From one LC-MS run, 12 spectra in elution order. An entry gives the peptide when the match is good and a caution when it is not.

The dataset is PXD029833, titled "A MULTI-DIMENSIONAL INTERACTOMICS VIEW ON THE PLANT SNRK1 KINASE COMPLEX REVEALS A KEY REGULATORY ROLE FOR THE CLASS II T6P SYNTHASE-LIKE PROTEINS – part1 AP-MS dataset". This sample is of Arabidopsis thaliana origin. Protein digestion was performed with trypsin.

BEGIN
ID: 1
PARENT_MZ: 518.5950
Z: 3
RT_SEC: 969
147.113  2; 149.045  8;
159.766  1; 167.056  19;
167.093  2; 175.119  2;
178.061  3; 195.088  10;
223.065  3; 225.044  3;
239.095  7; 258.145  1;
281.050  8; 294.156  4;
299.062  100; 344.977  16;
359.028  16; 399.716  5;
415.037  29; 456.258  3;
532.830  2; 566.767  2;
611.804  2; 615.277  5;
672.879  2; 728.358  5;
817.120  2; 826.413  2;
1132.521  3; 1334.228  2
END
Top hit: GHVKPGSYLDSHEK, probability 0.90
Fragment matches: b2+ 195.088; y6+ 728.358; y5+ 615.277; b3+ 294.156; y10+ 1132.521; y10++ 566.767; a2+ 167.093; y1+ 147.113; y2-H2O+ 258.145

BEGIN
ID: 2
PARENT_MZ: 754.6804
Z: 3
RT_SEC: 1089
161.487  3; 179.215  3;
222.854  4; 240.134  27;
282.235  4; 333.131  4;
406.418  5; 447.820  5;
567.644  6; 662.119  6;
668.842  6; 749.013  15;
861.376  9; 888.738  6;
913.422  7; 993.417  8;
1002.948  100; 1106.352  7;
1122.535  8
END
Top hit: EKPSVAEGDKEVEEEDNETK, probability 0.60
Fragment matches: y18++ 1002.948; b2-H2O+ 240.134; precursor-NH3+++ 749.013; y15++ 861.376; y8+ 993.417; b9+ 913.422

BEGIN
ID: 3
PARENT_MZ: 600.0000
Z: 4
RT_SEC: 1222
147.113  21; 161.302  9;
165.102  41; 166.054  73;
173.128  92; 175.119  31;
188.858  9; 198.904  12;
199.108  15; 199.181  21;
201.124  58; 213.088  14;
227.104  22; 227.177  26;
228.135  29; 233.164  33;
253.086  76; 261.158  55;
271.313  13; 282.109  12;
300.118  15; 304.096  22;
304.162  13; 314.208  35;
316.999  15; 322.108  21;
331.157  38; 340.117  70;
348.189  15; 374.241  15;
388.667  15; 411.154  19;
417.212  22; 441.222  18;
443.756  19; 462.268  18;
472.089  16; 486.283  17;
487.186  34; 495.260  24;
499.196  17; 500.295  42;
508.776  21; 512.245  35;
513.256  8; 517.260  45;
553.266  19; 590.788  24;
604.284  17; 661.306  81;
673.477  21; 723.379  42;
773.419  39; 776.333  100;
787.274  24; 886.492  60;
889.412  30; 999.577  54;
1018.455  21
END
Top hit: FQDNDHGHEPDSELDGYHER, probability 0.90
Fragment matches: y6+ 776.333; y5+ 661.306; y5++ 331.157; y1+ 175.119; y7+ 889.412; y8+ 1018.455; y3+ 441.222; y4+ 604.284; y6++ 388.667; int(PDS) 300.118; y2+ 304.162; int(PDS-H2O) 282.109

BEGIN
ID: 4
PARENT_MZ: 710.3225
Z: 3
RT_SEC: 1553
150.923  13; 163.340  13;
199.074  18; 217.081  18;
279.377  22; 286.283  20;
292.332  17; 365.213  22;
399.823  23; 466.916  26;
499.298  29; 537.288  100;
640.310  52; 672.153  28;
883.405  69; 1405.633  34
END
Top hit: ESFPTSSNPDSTDNIPHQR, probability 0.60
Fragment matches: y4+ 537.288; y16++ 883.405; y11++ 640.310; b2-H2O+ 199.074; b2+ 217.081

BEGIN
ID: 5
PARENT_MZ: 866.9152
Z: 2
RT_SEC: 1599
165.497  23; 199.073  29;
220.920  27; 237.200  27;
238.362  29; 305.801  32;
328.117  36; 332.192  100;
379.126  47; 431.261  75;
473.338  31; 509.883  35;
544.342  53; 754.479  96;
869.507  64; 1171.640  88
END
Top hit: EESSESSQDPILVGQK, probability 0.90
Fragment matches: y3+ 332.192; y7+ 754.479; y4+ 431.261; y8+ 869.507; y5+ 544.342; b3-H2O+ 328.117

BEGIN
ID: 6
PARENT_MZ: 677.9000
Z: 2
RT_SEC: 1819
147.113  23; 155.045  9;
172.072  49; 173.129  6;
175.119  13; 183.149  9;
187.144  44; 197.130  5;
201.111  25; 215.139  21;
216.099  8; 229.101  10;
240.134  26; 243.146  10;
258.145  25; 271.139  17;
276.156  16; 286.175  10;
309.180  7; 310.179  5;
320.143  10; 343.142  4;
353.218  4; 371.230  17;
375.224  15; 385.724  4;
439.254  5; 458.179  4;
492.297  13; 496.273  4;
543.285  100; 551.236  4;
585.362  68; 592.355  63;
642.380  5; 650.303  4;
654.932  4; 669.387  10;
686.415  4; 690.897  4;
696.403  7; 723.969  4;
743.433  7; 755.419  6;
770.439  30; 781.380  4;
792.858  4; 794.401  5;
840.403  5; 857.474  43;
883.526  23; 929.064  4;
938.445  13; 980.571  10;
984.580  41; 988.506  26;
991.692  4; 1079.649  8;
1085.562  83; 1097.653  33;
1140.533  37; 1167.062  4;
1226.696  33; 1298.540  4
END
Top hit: KELTGLQPIVEK, probability 0.99
Fragment matches: y5+ 585.362; y9+ 984.580; y11+ 1226.696; y10+ 1097.653; b7+ 770.439; b2-H2O+ 240.134; b2+ 258.145; y8+ 883.526; y1+ 147.113; b3+ 371.230; y2+ 276.156; y3+ 375.224; precursor-NH3++ 669.387; b9+ 980.571; b10+ 1079.649; b6+ 642.380; int(PIVE) 439.254; b3-H2O+ 353.218; b7++ 385.724

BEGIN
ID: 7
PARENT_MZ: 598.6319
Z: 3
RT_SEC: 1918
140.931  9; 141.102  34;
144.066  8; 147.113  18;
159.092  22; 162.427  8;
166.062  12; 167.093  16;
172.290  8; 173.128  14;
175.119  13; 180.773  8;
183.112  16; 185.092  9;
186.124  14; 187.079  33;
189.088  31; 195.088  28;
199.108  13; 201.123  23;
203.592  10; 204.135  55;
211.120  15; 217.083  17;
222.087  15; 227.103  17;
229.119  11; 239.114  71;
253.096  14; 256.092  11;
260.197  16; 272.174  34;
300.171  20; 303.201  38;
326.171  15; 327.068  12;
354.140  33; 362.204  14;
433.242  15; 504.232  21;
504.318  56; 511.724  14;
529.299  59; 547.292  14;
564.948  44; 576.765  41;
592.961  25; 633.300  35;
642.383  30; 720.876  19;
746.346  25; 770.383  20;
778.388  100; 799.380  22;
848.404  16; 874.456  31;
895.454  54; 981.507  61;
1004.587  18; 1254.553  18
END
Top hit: THDITFANHDLPEVGK, probability 0.90
Fragment matches: y14++ 778.388; b2+ 239.114; y5+ 529.299; y2+ 204.135; y15+++ 564.948; b10++ 576.765; y3+ 303.201; b11++ 633.300; b3+ 354.140; y6+ 642.383; b13++ 746.346; precursor-NH3+++ 592.961; y13++ 720.876; y1+ 147.113; a2+ 211.120; int(ITFA) 433.242; int(DLP) 326.171; y2-H2O+ 186.124

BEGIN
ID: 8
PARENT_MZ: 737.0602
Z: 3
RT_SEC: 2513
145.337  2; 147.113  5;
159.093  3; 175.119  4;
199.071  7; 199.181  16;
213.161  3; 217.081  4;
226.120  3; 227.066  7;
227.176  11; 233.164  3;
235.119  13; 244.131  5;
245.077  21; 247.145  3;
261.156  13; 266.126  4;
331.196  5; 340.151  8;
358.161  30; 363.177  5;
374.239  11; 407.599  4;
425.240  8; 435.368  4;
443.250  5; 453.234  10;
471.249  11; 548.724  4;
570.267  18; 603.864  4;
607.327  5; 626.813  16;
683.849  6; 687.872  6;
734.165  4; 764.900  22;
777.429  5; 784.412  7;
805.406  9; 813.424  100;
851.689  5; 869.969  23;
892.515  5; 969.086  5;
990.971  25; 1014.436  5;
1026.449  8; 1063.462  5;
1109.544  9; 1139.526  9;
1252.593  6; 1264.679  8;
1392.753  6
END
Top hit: EDLIIPHQHSFYELIINK, probability 0.99
Fragment matches: y13++ 813.424; b3+ 358.161; y14++ 869.969; y12++ 764.900; b2+ 245.077; int(LI-CO) 199.181; y2+ 261.156; int(PH) 235.119; b4+ 471.249; int(LI) 227.176; y3+ 374.239; b4-H2O+ 453.234; b3-H2O+ 340.151; b2-H2O+ 227.066; int(PHQ) 363.177; y7+ 892.515; y2-NH3+ 244.131; y1+ 147.113; a4+ 443.250; int(HQ) 266.126; a2+ 217.081

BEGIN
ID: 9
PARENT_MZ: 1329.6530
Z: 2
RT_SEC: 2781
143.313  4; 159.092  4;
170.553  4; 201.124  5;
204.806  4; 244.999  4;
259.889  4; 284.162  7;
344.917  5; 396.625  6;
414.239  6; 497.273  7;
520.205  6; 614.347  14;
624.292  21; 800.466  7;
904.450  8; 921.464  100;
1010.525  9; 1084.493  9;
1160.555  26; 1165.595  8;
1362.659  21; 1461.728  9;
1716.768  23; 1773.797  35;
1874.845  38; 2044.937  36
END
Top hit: TSLVNVVATGGYSEDMIPTVGFNMR, probability 0.90
Fragment matches: y8+ 921.464; y17+ 1874.845; y19+ 2044.937; y16+ 1773.797; y15+ 1716.768; y5+ 624.292; b6+ 614.347; y8-NH3+ 904.450; y10+ 1165.595; b3-H2O+ 284.162; b5-H2O+ 497.273; int(SL) 201.124

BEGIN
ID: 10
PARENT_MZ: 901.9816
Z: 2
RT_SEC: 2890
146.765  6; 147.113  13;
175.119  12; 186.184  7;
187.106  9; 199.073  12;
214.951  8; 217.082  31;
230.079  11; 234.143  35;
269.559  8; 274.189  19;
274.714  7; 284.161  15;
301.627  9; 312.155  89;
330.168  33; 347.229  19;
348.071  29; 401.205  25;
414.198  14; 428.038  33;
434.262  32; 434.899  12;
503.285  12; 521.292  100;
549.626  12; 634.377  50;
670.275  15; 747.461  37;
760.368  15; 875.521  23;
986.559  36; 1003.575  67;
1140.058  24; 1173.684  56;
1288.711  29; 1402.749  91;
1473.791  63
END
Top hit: DTLANDGLQQLISSLSK, probability 0.99
Fragment matches: y5+ 521.292; y13+ 1402.749; b3-H2O+ 312.155; y9+ 1003.575; y14+ 1473.791; y11+ 1173.684; y6+ 634.377; y7+ 747.461; y9-NH3+ 986.559; y2+ 234.143; b3+ 330.168; y4+ 434.262; b2+ 217.082; y12+ 1288.711; b4+ 401.205; y8+ 875.521; y3+ 347.229; b7-NH3+ 670.275; int(LAND) 414.198; y1+ 147.113; b2-H2O+ 199.073; y5-H2O+ 503.285; int(ND) 230.079

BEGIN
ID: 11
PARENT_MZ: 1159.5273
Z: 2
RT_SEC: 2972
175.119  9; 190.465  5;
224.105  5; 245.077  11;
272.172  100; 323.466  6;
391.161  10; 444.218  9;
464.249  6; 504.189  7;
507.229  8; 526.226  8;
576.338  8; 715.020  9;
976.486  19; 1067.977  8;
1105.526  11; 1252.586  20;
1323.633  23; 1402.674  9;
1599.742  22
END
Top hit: TGYSYFFEAFESFNALGDPR, probability 0.90
Fragment matches: y2+ 272.172; y12+ 1323.633; y14+ 1599.742; y11+ 1252.586; y9+ 976.486; y10+ 1105.526; b4-H2O+ 391.161; y4+ 444.218; y1+ 175.119

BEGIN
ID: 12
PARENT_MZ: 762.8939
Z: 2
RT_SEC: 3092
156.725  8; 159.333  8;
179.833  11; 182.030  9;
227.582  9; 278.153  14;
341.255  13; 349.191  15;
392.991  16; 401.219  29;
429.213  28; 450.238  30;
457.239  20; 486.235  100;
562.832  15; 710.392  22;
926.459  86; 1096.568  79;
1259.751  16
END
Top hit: (pyro)-QGFLGLSEFITAMK, probability 0.99
Fragment matches: b5+ 486.235; y8+ 926.459; y10+ 1096.568; y4+ 450.238; a4+ 401.219; b4+ 429.213; y6+ 710.392; y3+ 349.191; y2+ 278.153